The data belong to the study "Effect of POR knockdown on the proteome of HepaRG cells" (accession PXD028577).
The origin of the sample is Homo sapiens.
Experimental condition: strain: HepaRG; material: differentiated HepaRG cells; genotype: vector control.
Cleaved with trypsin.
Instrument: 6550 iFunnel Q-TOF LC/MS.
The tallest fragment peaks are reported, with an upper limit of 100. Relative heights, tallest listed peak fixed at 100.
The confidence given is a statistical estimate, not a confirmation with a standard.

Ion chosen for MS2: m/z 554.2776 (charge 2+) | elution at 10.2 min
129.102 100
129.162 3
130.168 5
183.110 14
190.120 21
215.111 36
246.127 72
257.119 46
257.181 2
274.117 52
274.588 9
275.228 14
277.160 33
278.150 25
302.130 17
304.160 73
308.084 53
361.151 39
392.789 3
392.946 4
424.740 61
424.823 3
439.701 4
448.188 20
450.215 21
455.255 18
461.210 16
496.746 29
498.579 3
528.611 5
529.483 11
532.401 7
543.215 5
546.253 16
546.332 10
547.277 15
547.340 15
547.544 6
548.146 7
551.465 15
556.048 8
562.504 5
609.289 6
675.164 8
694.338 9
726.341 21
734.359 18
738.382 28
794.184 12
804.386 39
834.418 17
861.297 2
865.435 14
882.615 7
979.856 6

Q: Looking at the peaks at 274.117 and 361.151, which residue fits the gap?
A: Gap 87.034: serine (S), residue mass 87.032.

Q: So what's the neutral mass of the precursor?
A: From (m/z − 1.00728) × 2 we get 1106.541 Da.

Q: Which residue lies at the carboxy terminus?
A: Arginine, written R.

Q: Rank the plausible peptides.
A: {"C[+57.0215]LSSLKDER": "good"}

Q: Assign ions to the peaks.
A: 304.160 y2; 547.277 y4; 834.418 y7; 274.117 b2; 361.151 b3; 448.188 b4; 804.386 b7; 246.127 a2

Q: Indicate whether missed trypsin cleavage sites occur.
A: The enzyme failed to cut after K6, giving a count of 1.

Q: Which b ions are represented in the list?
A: b2, b3, b4 and b7.

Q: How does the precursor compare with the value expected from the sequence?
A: Theoretical m/z = 554.2768, thus error = +1.5 ppm.

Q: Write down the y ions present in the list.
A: y2, y4 and y7.